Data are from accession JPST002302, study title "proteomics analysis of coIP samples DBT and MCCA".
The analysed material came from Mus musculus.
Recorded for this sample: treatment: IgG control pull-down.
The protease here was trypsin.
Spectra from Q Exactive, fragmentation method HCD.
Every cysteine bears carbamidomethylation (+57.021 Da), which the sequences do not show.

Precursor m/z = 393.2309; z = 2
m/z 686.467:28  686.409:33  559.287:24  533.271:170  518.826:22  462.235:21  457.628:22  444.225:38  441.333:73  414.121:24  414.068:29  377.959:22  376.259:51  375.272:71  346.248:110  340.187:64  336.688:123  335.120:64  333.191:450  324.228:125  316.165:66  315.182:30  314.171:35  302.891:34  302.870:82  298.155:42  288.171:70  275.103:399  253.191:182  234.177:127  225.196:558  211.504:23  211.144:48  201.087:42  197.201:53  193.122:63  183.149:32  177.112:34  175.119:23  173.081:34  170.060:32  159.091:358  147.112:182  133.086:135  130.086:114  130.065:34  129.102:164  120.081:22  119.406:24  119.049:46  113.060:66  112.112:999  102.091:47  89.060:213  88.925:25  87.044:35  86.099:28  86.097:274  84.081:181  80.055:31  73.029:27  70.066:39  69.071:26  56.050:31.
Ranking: {"LIPETGR": "possible, 45%", "LLPETGR": "possible, 45%"}
The I/L forms fit the peaks equally well.
Precursor neutral mass: 784.447 Da
Peak annotations for the first candidate: 70.07 -> immonium P | 86.10 -> immonium L/I | 175.12 -> y1 | 315.18 -> y3-H2O | 316.17 -> y3-NH3 | 324.23 -> b3 | 333.19 -> y3 | 336.69 -> y6²⁺ | 444.23 -> y4-H2O | 462.24 -> y4 | 559.29 -> y5